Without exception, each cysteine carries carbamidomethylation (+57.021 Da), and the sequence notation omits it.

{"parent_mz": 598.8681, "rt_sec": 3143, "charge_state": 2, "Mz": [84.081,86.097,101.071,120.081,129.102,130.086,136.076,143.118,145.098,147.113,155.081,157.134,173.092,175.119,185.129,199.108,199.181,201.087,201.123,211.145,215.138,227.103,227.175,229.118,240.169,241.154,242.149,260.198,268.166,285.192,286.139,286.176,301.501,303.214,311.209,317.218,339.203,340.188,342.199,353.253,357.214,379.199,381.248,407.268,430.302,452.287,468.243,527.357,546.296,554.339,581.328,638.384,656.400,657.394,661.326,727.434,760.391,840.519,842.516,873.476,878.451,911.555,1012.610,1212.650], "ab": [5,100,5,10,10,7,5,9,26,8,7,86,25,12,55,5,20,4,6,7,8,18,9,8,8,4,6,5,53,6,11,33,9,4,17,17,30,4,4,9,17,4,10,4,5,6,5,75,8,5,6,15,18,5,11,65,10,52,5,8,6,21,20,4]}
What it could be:
1. ALTALAEPLGLK	99%
Chemical formula: C55H97N13O16
Intensity explained: 78%
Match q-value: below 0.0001
Order not shown by the fragments: A1-L2
Peaks accounted for: 147.11 is y1, 260.20 is y2, 317.22 is y3, 430.30 is y4, 527.36 is y5, 656.40 is y6, 727.43 is y7, 840.52 is y8, 911.56 is y9, 1012.61 is y10, 185.13 is b2, 286.18 is b3, 357.21 is b4, 129.10 is y1-18, 130.09 is y1-17, 638.38 is y6-18, 554.34 is y11-18^2+, 268.17 is b3-18, 339.20 is b4-18, 452.29 is b5-18, 157.13 is a2, 145.10 is int(TA-28), 155.08 is int(TA-18), 173.09 is int(TA), 199.11 is int(EP-28), 201.09 is int(AE), 211.15 is int(PL), 215.14 is int(LT), 227.10 is int(EP), 340.19 is int(EPL), 381.25 is int(PLGL), 84.08 is immonium K-17, 86.10 is immonium L/I

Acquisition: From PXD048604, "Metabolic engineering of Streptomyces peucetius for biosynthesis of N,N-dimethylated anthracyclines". In terms of species, the sample is from Streptomyces peucetius subsp. caesius. The protease used was trypsin. Spectra were acquired by HCD fragmentation; the instrument was Q Exactive HF.